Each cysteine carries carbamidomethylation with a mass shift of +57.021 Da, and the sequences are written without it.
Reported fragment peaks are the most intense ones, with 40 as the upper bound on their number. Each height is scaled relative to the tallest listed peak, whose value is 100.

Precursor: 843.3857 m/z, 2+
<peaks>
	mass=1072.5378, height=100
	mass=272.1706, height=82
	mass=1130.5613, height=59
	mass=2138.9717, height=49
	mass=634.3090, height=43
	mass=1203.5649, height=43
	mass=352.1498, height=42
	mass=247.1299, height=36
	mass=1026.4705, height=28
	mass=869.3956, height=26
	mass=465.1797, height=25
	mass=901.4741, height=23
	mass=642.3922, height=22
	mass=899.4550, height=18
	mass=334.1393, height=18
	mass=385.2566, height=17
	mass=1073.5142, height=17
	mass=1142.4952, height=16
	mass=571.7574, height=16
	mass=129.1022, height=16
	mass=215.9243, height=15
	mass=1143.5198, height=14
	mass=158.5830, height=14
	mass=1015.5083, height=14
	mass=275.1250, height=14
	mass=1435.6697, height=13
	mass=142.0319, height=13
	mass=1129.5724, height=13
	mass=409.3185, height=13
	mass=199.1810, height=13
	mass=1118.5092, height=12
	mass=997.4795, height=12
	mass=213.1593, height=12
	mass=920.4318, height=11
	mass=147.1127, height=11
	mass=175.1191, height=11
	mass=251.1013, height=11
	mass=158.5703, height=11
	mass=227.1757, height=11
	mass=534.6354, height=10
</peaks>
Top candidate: SYTMMGNSGDSGLIPR (almost certain)
Modifications: none
Formula: C69H112N20O25S2
Bonds covered: 10 of 15
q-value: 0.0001
Protein match: Kinesin-like protein KIF16B (KIF16B, Q96L93)
Protein positions: 109-124
Precursor neutral mass: 1684.757 Da
Marked peaks:
<peaks>
	mass=1072.5378, height=100 (y11)
	mass=272.1706, height=82 (y2)
	mass=1130.5613, height=59 (none)
	mass=2138.9717, height=49 (none)
	mass=634.3090, height=43 (none)
	mass=1203.5649, height=43 (y12)
	mass=352.1498, height=42 (b3)
	mass=247.1299, height=36 (none)
	mass=1026.4705, height=28 (none)
	mass=869.3956, height=26 (none)
	mass=465.1797, height=25 (b4-H2O)
	mass=901.4741, height=23 (y9)
	mass=642.3922, height=22 (y6)
	mass=899.4550, height=18 (none)
	mass=334.1393, height=18 (b3-H2O)
	mass=385.2566, height=17 (y3)
	mass=1073.5142, height=17 (none)
	mass=1142.4952, height=16 (none)
	mass=571.7574, height=16 (none)
	mass=129.1022, height=16 (none)
	mass=215.9243, height=15 (none)
	mass=1143.5198, height=14 (none)
	mass=158.5830, height=14 (none)
	mass=1015.5083, height=14 (y10)
	mass=275.1250, height=14 (none)
	mass=1435.6697, height=13 (y14)
	mass=142.0319, height=13 (none)
	mass=1129.5724, height=13 (none)
	mass=409.3185, height=13 (none)
	mass=199.1810, height=13 (LI-CO internal)
	mass=1118.5092, height=12 (none)
	mass=997.4795, height=12 (none)
	mass=213.1593, height=12 (none)
	mass=920.4318, height=11 (none)
	mass=147.1127, height=11 (none)
	mass=175.1191, height=11 (y1)
	mass=251.1013, height=11 (b2)
	mass=158.5703, height=11 (none)
	mass=227.1757, height=11 (LI internal)
	mass=534.6354, height=10 (none)
</peaks>

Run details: Sample organism: Homo sapiens. Protease used: trypsin. The instrument in this experiment was Q Exactive Plus. Fragments with a clear isotope pattern were recalculated as singly charged ions.